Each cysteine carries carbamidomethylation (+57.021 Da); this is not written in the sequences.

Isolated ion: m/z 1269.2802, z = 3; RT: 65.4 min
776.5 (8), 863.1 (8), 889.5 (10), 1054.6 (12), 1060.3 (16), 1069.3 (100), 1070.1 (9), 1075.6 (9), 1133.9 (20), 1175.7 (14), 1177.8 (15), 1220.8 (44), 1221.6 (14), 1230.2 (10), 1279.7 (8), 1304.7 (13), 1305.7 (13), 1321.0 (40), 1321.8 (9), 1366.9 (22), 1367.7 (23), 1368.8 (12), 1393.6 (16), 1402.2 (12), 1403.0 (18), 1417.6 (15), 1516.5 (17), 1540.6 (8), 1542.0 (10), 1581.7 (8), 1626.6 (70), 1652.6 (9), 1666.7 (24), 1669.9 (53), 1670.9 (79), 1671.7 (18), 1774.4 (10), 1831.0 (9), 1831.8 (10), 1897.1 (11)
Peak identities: y7 = 776.5, y8 +L = 889.5, y11 +TAN = 1175.7, y12 +E = 1304.7, y19²⁺ = 1069.3, y20²⁺ +E = 1133.9, y22²⁺ +SS = 1220.8, y24²⁺ +LS = 1321.0, y28²⁺ = 1542.0, b12 = 1279.7, b16 = 1669.9, b25²⁺ = 1366.9, b26²⁺ +A = 1402.2, b31²⁺ = 1666.7, y19-H2O²⁺ = 1060.3, y12+i = 1305.7
Assignment: SEEPIPADTIILSSSEPEGLCYIETANLDGETNLK, probable, 90%
Modifications: only the fixed ones
Monoisotopic mass: 3804.8139 Da
Bonds covered: 13 of 34
Source protein: Phospholipid-transporting ATPase DRS2 (DRS2, P39524)
Location: 312-346
Order taken from the database: S1-A7, D8-I11, P17-I23, D29-E31, T32-K35

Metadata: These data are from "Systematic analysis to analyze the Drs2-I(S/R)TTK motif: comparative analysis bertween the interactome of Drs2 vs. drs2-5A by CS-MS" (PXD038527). This sample is of Saccharomyces cerevisiae origin. The sample: material: cells; treatment: DSSO crosslinking 2.5 mM; extract: GFP-Trap pull-down. Digestion: trypsin. MS2 spectra: CID, acquired on LTQ Orbitrap Velos. Fragments were measured at unit resolution, so match them within 0.5 m/z.